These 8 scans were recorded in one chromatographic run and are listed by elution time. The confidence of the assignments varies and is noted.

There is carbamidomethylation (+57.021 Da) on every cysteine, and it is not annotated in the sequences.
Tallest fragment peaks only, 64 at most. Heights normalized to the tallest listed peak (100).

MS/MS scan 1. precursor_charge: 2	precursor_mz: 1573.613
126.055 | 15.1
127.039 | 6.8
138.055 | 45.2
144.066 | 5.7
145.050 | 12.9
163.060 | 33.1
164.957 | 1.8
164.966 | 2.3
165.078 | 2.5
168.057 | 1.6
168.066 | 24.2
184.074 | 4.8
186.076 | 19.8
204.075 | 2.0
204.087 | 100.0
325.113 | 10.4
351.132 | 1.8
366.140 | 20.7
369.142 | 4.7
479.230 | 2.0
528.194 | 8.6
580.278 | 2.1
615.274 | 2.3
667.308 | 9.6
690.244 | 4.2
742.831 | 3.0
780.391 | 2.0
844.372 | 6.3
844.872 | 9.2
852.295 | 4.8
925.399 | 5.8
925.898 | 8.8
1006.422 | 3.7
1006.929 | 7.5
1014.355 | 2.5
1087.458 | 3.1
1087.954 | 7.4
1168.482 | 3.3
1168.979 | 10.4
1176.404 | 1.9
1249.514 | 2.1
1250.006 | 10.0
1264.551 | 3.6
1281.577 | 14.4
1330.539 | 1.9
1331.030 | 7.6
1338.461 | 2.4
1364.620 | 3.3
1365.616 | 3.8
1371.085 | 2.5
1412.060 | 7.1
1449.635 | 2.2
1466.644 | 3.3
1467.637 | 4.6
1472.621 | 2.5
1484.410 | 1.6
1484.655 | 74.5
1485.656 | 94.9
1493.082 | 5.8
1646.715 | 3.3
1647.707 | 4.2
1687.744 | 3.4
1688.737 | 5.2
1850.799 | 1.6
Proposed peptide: DTNGN(+1864.63)ISTSNMK, 0.90
Species: Bombyx mori
Identified fragments:
138.055,HexNAc fragment
144.066,HexNAc fragment
168.066,HexNAc-2H2O
186.076,HexNAc-H2O
204.087,HexNAc
366.140,HexHexNAc
479.230,y4
528.194,Hex2HexNAc
580.278,y5
615.274,b6
667.308,y6
742.831,Y1 2+
780.391,y7
844.372,Y2 2+
844.872,Y2 2+ isotope
925.399,Y3 2+
925.898,Y3 2+ isotope
1006.422,Y4 2+
1006.929,Y4 2+ isotope
1087.458,Y5 2+
1087.954,Y5 2+ isotope
1281.577,Y0
1484.655,Y1
1485.656,Y1 isotope
1687.744,Y2
1688.737,Y2 isotope

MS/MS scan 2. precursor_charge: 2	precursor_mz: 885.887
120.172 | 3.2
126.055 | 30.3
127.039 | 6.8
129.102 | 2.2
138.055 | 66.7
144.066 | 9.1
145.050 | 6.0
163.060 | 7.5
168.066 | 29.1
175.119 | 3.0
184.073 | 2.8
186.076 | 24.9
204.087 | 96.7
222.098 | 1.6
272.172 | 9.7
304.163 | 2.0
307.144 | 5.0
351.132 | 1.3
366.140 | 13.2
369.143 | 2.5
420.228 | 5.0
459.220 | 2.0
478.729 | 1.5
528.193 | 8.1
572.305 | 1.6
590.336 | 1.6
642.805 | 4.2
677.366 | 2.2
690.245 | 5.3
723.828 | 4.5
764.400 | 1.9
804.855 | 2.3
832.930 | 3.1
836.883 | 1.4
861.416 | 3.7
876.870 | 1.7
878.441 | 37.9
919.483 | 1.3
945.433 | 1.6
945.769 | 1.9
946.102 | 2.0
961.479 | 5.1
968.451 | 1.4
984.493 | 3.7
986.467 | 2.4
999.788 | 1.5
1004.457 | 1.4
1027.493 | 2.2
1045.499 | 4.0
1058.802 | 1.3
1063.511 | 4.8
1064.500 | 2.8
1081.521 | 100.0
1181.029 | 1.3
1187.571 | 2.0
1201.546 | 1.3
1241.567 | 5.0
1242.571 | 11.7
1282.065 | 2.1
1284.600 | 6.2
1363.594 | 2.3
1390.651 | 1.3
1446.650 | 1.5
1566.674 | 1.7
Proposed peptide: N(+892.32)SSGIICK, 0.90
Species: Bombyx mori
Identified fragments:
129.102,y1-H2O
138.055,HexNAc fragment
144.066,HexNAc fragment
168.066,HexNAc-2H2O
184.073,b2-H2O
186.076,HexNAc-H2O
204.087,HexNAc
307.144,y2
366.140,HexHexNAc
420.228,y3
459.220,b5
528.193,Hex2HexNAc
572.305,b6
590.336,y5
642.805,Y2 2+
677.366,y6
723.828,Y3 2+
764.400,y7
804.855,Y4 2+
878.441,Y0
1081.521,Y1
1284.600,Y2
1446.650,Y3

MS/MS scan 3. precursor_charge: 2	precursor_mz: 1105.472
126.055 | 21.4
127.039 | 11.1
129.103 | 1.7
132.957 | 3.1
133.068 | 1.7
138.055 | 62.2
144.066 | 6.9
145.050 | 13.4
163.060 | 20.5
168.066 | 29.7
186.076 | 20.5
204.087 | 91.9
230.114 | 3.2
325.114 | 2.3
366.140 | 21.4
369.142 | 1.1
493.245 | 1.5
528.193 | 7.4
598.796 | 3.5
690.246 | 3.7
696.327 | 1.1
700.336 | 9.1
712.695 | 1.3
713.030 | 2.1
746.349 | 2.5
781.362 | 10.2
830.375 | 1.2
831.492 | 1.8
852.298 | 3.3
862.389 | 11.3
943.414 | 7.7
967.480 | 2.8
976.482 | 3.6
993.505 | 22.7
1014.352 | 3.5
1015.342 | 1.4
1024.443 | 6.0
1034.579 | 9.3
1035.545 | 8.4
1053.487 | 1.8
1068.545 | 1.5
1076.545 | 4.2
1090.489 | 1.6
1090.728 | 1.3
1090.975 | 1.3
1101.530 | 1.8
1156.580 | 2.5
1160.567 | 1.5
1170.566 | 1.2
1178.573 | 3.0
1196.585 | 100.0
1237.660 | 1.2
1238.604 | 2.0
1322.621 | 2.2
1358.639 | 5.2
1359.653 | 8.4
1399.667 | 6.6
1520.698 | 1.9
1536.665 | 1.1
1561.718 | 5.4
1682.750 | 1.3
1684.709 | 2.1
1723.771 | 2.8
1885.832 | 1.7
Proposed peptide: TQSALN(+1216.42)MTK, 0.90
Identified fragments:
129.103,y1-H2O
138.055,HexNAc fragment
144.066,HexNAc fragment
168.066,HexNAc-2H2O
186.076,HexNAc-H2O
204.087,HexNAc
230.114,b2
366.140,HexHexNAc
493.245,y4
528.193,Hex2HexNAc
598.796,Y1 2+
700.336,Y2 2+
746.349,b7
781.362,Y3 2+
830.375,b8-NH3
862.389,Y4 2+
943.414,Y5 2+
993.505,Y0
1196.585,Y1
1399.667,Y2
1561.718,Y3
1723.771,Y4
1885.832,Y5

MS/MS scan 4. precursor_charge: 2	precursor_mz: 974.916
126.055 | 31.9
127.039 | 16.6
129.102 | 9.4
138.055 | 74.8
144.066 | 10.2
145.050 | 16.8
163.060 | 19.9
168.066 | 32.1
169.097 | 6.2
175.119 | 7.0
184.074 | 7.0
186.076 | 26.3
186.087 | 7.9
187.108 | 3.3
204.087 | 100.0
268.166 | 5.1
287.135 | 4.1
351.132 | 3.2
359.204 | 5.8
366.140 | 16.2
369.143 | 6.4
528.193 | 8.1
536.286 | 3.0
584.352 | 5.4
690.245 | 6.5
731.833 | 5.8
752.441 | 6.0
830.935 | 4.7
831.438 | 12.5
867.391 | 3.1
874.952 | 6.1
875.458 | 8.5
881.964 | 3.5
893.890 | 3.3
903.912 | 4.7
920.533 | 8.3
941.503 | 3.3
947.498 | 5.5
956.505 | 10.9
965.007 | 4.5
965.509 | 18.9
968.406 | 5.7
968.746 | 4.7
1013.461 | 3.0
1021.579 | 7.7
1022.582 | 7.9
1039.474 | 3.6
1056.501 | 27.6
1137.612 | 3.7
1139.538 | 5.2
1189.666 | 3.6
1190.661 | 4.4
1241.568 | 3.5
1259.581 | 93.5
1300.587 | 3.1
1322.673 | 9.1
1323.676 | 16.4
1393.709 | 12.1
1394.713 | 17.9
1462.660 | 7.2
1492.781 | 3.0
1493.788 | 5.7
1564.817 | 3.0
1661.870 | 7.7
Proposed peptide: unidentified

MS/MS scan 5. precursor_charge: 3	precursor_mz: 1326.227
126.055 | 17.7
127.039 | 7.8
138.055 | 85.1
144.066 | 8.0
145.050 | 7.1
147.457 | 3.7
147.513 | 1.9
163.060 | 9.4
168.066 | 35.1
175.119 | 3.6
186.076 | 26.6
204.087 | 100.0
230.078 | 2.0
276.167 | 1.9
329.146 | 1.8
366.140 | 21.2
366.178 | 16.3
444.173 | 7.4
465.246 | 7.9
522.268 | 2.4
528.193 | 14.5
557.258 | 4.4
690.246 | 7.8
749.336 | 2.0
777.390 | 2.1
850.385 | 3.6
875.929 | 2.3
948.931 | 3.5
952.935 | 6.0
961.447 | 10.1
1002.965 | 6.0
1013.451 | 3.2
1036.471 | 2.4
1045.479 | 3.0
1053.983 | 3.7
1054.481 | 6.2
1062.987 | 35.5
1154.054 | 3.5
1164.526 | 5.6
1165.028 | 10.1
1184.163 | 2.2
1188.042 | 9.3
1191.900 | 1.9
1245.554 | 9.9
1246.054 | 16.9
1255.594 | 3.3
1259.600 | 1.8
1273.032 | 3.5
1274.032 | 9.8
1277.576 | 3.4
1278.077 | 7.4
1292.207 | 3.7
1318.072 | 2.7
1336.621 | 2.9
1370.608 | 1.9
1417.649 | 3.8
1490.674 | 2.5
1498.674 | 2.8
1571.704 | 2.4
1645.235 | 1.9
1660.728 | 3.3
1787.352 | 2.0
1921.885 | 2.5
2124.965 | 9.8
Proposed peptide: DLHVGSSVNYTCQAQSR plus an N-glycan near 2054 Da; its composition is open, taking the precursor as the M+1 isotope peak, 0.90
Identified fragments:
138.055,HexNAc fragment
144.066,HexNAc fragment
168.066,HexNAc-2H2O
175.119,y1
186.076,HexNAc-H2O
204.087,HexNAc
366.140,HexHexNAc
366.178,b3
465.246,b4
522.268,b5
528.193,Hex2HexNAc
749.336,y6
777.390,b8-H2O
850.385,y7
961.447,Y0 2+
1013.451,y8
1062.987,Y1 2+
1164.526,Y2 2+
1165.028,Y2 2+ isotope
1245.554,Y3 2+
1246.054,Y3 2+ isotope
1660.728,b15
1921.885,Y0
2124.965,Y1

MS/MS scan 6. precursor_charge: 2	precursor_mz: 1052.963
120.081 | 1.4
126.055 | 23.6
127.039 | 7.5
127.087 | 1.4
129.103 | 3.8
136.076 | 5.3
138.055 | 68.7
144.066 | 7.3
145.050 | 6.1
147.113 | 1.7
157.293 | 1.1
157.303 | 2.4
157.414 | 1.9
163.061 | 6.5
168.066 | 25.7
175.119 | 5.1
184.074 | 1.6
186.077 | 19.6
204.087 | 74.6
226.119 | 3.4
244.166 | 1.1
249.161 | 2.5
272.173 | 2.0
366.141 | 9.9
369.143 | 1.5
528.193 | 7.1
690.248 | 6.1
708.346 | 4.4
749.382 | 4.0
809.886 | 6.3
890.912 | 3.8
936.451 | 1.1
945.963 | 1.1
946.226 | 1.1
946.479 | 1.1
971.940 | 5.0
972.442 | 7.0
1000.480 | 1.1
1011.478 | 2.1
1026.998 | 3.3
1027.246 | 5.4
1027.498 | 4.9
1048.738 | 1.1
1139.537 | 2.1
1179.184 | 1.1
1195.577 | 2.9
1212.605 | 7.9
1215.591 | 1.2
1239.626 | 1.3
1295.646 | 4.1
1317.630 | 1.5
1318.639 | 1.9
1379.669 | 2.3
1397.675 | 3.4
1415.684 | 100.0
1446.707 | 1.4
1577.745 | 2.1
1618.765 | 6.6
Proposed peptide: YLQFDN(+892.32)GTVR, 0.90
Identified fragments:
120.081,immonium F
136.076,immonium Y
138.055,HexNAc fragment
144.066,HexNAc fragment
168.066,HexNAc-2H2O
175.119,y1
186.077,HexNAc-H2O
204.087,HexNAc
249.161,a2
366.141,HexHexNAc
528.193,Hex2HexNAc
708.346,Y1 2+
809.886,Y2 2+
890.912,Y3 2+
936.451,y8
971.940,Y4 2+
972.442,Y4 2+ isotope
1212.605,Y0
1415.684,Y1
1618.765,Y2

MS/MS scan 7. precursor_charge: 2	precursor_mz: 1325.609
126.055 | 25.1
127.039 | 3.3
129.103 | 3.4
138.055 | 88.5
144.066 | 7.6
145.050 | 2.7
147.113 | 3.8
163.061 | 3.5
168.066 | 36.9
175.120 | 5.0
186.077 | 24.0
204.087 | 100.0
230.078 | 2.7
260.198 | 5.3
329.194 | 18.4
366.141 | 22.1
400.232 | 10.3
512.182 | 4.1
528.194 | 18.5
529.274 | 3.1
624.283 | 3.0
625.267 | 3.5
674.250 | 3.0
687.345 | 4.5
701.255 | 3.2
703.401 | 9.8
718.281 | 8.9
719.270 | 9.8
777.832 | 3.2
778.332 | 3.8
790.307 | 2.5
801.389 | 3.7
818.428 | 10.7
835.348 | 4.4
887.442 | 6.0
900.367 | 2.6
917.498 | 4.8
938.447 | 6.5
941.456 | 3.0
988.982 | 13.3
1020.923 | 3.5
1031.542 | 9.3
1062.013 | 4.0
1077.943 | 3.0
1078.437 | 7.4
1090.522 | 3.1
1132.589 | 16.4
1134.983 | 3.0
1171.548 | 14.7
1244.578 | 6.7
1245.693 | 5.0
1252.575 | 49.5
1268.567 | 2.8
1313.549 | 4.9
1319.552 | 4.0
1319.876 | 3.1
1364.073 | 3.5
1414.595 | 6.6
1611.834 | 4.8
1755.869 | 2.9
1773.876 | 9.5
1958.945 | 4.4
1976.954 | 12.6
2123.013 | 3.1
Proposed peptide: EGPMNLTNVDGSEAVLK with an N-glycan of about 876 Da, composition not settled, 0.90
Identified fragments:
129.103,y1-H2O
138.055,HexNAc fragment
144.066,HexNAc fragment
147.113,y1
168.066,HexNAc-2H2O
186.077,HexNAc-H2O
204.087,HexNAc
260.198,y2
366.141,HexHexNAc
512.182,b5-NH3
528.194,Hex2HexNAc
624.283,b6-H2O
625.267,b6-NH3
703.401,y7
818.428,y8
887.442,Y0 2+
917.498,y9
938.447,b9-H2O
988.982,Y1 2+
1031.542,y10
1062.013,Y1+Fuc 2+
1090.522,Y2 2+
1132.589,y11
1171.548,Y3 2+
1252.575,Y4 2+
1773.876,Y0
1976.954,Y1
2123.013,Y1+Fuc

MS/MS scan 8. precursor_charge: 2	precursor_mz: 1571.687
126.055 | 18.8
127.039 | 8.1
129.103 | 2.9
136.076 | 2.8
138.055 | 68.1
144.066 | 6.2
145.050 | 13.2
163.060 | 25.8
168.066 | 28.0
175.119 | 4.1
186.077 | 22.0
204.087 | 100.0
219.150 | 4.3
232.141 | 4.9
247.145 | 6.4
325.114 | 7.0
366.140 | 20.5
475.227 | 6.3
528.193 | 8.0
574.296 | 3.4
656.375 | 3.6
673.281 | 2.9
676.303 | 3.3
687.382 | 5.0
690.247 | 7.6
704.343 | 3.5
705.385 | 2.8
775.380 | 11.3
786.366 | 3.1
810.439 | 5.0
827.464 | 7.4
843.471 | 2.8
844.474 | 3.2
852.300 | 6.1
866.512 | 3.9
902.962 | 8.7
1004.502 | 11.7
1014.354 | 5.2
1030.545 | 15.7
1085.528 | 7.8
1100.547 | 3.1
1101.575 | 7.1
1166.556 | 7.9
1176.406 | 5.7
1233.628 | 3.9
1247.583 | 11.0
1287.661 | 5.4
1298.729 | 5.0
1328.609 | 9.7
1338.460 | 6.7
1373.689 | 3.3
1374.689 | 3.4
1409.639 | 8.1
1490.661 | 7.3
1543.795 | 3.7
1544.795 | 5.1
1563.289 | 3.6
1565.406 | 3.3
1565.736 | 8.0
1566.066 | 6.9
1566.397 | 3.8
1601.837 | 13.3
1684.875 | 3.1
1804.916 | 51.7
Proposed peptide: VFVGDWAPEVLQN(+1540.53)K, 0.90
Identified fragments:
129.103,y1-H2O
138.055,HexNAc fragment
144.066,HexNAc fragment
168.066,HexNAc-2H2O
186.077,HexNAc-H2O
204.087,HexNAc
219.150,a2
247.145,b2
366.140,HexHexNAc
528.193,Hex2HexNAc
704.343,b6
775.380,b7
810.439,y7-NH3
827.464,y7
902.962,Y1 2+
1004.502,Y2 2+
1085.528,Y3 2+
1100.547,b10
1166.556,Y4 2+
1247.583,Y5 2+
1601.837,Y0
1804.916,Y1

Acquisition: Origin (species): Bombyx mori. Silkworm proteins, HILIC-enriched and trypsin-digested in solution (or gel bands in-gel digested), run on an Ultimate 3000 nano-HPLC with PepMap precolumn and a Q Exactive HF by LC-MS/MS. Sample details: extract: HILIC glycopeptide enrichment, trypsin in-solution digest. Enzymatic digestion was performed using trypsin. Instrument and fragmentation method: Q Exactive HF, HCD.